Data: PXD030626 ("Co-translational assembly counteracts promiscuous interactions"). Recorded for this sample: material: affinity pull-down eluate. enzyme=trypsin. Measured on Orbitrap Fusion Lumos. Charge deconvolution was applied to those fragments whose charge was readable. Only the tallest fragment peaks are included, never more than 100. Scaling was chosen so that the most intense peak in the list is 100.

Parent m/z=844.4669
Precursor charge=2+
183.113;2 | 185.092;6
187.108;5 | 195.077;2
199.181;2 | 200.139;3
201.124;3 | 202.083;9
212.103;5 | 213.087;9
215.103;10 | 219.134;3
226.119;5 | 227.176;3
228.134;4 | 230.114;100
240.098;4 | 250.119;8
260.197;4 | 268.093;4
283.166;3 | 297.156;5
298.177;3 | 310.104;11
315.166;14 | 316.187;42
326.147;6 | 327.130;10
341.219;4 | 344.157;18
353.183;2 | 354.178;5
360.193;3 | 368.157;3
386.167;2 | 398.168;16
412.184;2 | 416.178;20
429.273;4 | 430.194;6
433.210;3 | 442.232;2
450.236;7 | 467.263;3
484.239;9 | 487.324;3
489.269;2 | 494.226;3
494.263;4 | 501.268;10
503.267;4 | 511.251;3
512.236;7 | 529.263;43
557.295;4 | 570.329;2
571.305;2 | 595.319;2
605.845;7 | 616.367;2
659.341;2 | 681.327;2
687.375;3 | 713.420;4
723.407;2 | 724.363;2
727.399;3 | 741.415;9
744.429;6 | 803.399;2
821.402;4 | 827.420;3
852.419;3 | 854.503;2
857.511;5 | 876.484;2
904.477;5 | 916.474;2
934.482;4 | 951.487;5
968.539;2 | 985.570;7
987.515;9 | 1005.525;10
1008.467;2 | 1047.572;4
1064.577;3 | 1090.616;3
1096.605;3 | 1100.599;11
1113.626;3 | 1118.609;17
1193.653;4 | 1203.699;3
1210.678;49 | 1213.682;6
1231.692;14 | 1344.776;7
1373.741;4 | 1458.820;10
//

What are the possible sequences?
ALKEEGIYTILINPN (prob. 98%)

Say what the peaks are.
212.10	y2-H2O
213.09	y2-NH3
230.11	y2
326.15	y3-H2O
327.13	y3-NH3
341.22	int. LIN
344.16	y3
494.26	b9-H2O(2+)
503.27	b9(2+)
570.33	y5
571.31	b5
713.42	a7
723.41	b7-H2O
741.42	b7
876.48	a8
904.48	b8
987.52	b9-H2O
1005.53	b9
1090.62	a10
1100.60	b10-H2O
1118.61	b10
1203.70	a11
1213.68	b11-H2O
1231.69	b11
1344.78	b12
1458.82	b13